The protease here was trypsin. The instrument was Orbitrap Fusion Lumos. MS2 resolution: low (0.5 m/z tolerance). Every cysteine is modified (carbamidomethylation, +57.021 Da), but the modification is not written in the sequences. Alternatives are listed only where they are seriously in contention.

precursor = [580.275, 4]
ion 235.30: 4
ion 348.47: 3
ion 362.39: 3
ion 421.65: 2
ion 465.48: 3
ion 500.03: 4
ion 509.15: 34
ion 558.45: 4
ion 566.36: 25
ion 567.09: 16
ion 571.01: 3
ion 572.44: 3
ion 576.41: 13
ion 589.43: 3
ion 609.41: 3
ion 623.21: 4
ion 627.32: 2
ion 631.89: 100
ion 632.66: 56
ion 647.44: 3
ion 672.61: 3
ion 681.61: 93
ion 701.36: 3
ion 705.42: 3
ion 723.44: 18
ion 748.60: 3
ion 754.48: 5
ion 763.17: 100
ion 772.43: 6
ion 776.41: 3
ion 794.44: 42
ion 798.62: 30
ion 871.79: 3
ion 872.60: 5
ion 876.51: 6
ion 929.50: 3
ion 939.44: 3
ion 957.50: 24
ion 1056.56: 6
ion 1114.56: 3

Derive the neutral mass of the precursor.
By the relation M = (m/z − 1.00728) × 4, M is 2317.071 Da.

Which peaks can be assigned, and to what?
{"y4": 589.43, "y9^2+": 566.36, "y10^2+ +M": 631.89, "y11^2+ +V": 681.61, "y12^2+ +Y": 763.17, "y13^2+ +A": 798.62, "b6": 576.41, "b7 +F": 723.44, "b7^2+": 362.39, "b8 +A": 794.44, "b9 +Y": 957.50, "b10 +V": 1056.56, "y4-NH3": 572.44, "y5-NH3": 701.36, "y6-NH3": 772.43, "y9-NH3": 1114.56, "b7-H2O": 705.42, "b8-H2O": 776.41, "b9-H2O": 939.44, "a9": 929.50, "y12^3+ or y8^2+": 509.15}

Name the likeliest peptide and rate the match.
{"GKGGFEFAYVMDNLAEERER": "99%"}